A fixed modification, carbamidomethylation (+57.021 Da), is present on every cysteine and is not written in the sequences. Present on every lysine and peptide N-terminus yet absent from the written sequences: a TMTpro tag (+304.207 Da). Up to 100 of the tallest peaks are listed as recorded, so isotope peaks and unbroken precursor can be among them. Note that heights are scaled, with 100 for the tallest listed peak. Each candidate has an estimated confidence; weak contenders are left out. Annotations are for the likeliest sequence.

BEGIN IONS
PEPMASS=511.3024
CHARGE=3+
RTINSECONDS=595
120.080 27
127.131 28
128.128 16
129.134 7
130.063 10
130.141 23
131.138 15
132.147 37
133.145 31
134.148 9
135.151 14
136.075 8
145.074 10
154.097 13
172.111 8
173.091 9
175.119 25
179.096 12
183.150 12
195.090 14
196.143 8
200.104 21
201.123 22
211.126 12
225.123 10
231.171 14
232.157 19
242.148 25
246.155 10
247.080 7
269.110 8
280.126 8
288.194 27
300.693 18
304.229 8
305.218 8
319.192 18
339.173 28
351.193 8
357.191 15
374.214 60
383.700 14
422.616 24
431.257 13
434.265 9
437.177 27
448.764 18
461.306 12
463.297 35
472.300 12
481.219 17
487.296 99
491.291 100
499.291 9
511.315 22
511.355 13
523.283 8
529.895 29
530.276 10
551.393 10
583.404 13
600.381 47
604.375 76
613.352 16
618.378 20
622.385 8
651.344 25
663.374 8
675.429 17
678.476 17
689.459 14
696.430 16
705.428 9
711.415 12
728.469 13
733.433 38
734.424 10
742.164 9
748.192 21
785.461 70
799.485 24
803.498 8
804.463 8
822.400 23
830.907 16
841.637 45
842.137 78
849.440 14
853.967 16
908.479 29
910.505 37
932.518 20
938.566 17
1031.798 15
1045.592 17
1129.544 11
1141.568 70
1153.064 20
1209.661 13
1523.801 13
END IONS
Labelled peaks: 175.119: y1 +R, 246.155: y2 +A, 374.214: y3 +Q, 487.296: y4 +I, 600.381: y5 +I, 300.693: y5²⁺, 799.485: y7 +AQ, 491.291: b1 +W, 604.375: b2 +L, 804.463: b4 +EA, 932.518: b5 +Q, 1045.592: b6 +I, 357.191: y3-NH3, 179.096: y3-NH3²⁺, 711.415: y6-NH3, 910.505: y8-H2O, 463.297: a1, 705.428: a3, 127.131: tag reporter, 128.128: tag reporter, 129.134: tag reporter, 130.141: tag reporter, 131.138: tag reporter, 132.147: tag reporter, 133.145: tag reporter, 134.148: tag reporter, 135.151: tag reporter
Proposed peptide: WLEAQIIQAR (99%)
Elemental formula: C64[13C]7H115N17[15N]2O18; Matched intensity: 38%; Protein match: Coiled-coil and C2 domain-containing protein 1B (CC2D1B, Q5T0F9); Location: 572-581; Species: Homo sapiens; Measured neutral mass: 1530.885 Da

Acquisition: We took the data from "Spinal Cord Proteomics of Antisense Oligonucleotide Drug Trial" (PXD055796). Sample organism: Homo sapiens. Sample conditions: run type: fraction series; material: spinal cord tissue; extract: high-pH reversed-phase peptide fraction; fraction: 05. enzyme=trypsin. Precursors were fragmented using HCD; instrument: Orbitrap Astral.